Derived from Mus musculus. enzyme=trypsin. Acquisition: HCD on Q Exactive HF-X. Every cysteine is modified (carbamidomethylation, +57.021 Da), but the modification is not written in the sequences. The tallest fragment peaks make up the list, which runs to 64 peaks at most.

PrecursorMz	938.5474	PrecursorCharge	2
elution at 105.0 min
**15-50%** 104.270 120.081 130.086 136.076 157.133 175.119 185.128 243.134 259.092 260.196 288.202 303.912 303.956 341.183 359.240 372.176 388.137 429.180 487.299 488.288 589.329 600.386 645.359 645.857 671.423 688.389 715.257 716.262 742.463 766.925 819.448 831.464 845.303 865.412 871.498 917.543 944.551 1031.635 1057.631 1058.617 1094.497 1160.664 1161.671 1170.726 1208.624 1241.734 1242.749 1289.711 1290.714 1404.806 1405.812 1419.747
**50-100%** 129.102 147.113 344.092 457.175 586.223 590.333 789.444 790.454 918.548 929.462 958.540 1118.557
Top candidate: GLTSLYALILNNNKLTK
Confidence in the match: fairly high
Mods: none
Precursor mass error: -1.4 ppm
Matched intensity: 20%
Backbone bonds with an ion: 7 of 16
Order not fixed by the main ion series: G1-L5, N11-T16
Peak assignments:
m/z 129.102: y1-H2O
m/z 130.086: y1-NH3
m/z 136.076: imm Y
m/z 147.113: y1
m/z 341.183: b4-H2O
m/z 819.448: b8
m/z 831.464: y7
m/z 944.551: y8
m/z 1057.631: y9
m/z 1170.726: y10
m/z 1241.734: y11
m/z 1404.806: y12
m/z 1405.812: y12 M+1